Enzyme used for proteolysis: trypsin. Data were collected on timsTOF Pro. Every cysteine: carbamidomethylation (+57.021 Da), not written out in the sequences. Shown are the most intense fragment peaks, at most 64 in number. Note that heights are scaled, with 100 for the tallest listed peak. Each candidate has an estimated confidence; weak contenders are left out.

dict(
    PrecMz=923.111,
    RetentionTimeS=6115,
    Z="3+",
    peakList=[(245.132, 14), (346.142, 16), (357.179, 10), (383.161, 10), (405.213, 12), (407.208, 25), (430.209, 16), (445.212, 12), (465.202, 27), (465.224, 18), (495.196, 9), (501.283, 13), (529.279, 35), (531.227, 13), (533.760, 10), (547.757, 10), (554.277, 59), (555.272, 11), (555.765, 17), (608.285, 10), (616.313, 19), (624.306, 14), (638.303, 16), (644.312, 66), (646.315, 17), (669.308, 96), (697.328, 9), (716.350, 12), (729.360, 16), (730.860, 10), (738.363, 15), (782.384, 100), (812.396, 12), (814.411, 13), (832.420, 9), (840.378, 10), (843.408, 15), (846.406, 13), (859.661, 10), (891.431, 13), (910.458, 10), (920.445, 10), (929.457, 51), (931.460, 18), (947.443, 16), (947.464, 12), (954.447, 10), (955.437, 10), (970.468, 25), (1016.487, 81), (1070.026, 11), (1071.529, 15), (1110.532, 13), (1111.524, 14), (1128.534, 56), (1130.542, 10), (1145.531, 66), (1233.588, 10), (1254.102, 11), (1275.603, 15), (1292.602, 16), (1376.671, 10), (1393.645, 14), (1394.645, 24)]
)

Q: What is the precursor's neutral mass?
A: First m/z − 1.00728, then × 3: 2766.311 Da.

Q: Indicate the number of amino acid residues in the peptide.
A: A total of 24 residues.

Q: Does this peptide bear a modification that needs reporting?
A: No, there is none to report.

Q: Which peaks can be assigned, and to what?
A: 407.208 [y3]; 554.277 [y4]; 669.308 [y5]; 782.384 [y6]; 929.457 [y7]; 1016.487 [y8]; 1145.531 [y9]; 1292.602 [y10]; 1393.645 [y11]; 697.328 [y11^2+]; 245.132 [b2]; 430.209 [b4]; 529.279 [b5]; 644.312 [b6]; 970.468 [b9]; 1128.534 [b11]; 1275.603 [b12]; 954.447 [y16-H2O^2+]; 1110.532 [b11-H2O]; 501.283 [a5]; 616.313 [a6]; 405.213 [int. TGFV]; 465.202 [int. TFES]

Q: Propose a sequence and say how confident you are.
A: IMANVDPTQTGFVTFESFLDFMTR (99%)

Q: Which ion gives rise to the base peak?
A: The peak at m/z 782.384 is y6: the last 6 residues (LDFMTR), charge 1+.

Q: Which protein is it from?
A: Uncharacterized protein (XAT740_LOCUS13639, A0A814HG20, Adineta ricciae), residues 821 to 844; the same sequence is also encoded elsewhere (other genes: 2).

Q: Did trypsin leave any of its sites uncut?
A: No, none.